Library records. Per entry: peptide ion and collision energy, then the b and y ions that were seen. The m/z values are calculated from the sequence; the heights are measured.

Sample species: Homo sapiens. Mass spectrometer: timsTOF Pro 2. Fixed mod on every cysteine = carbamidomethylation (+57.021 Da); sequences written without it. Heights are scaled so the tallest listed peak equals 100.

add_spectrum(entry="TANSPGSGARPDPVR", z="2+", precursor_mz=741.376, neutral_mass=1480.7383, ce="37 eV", data=[
    (371.240, 100, "y3"),
    (374.167, 24, "b4"),
    (743.332, 82, "b9"),
    (899.433, 25, "b10"),
    (1111.513, 47, "b12")
])

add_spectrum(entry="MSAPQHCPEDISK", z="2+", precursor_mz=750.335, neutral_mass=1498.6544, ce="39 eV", data=[
    (347.229, 57, "y3"),
    (462.256, 37, "y4"),
    (652.287, 52, "b6"),
    (688.351, 69, "y6"),
    (812.318, 100, "b7"),
    (848.382, 91, "y7"),
    (985.441, 35, "y8")
])

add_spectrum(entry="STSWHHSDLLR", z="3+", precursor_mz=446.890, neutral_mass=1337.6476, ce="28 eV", data=[
    (370.706, 56, "y6(2+)"),
    (401.287, 44, "y3"),
    (439.236, 100, "y7(2+)"),
    (532.275, 60, "y8(2+)"),
    (603.346, 25, "y5"),
    (740.405, 34, "y6"),
    (877.464, 37, "y7")
])

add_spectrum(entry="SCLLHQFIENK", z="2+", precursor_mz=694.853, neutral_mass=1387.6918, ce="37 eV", data=[
    (248.070, 62, "b2"),
    (261.156, 65, "y2"),
    (361.154, 73, "b3"),
    (390.198, 26, "y3"),
    (474.238, 50, "b4"),
    (611.297, 80, "b5"),
    (650.351, 50, "y5"),
    (739.356, 29, "b6"),
    (886.424, 40, "b7"),
    (915.468, 57, "y7"),
    (999.508, 20, "b8"),
    (1028.552, 100, "y8"),
    (1128.551, 42, "b9"),
    (1141.636, 39, "y9")
])

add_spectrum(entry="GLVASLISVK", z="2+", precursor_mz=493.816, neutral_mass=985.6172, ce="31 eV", data=[
    (246.181, 62, "y2"),
    (333.213, 38, "y3"),
    (428.250, 43, "b5"),
    (446.297, 76, "y4"),
    (541.334, 77, "b6"),
    (559.381, 43, "y5"),
    (646.413, 52, "y6"),
    (717.451, 100, "y7"),
    (816.519, 44, "y8")
])

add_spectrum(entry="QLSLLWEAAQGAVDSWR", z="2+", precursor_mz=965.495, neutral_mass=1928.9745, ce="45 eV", data=[
    (242.150, 51, "b2"),
    (442.266, 38, "b4"),
    (555.350, 46, "b5"),
    (563.257, 50, "y4"),
    (662.326, 41, "y5"),
    (733.363, 42, "y6"),
    (741.429, 100, "b6"),
    (790.384, 50, "y7"),
    (870.472, 63, "b7"),
    (918.443, 45, "y8"),
    (941.509, 13, "b8"),
    (989.480, 43, "y9"),
    (1012.546, 43, "b9"),
    (1060.517, 27, "y10"),
    (1140.605, 55, "b10"),
    (1189.560, 11, "y11"),
    (1375.639, 5, "y12")
])

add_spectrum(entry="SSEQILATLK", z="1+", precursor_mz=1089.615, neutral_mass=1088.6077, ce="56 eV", data=[
    (432.173, 46, "b4"),
    (432.282, 65, "y4"),
    (545.257, 60, "b5"),
    (545.366, 64, "y5"),
    (658.341, 100, "b6"),
    (658.450, 50, "y6"),
    (729.378, 68, "b7"),
    (830.425, 54, "b8"),
    (943.509, 41, "b9")
])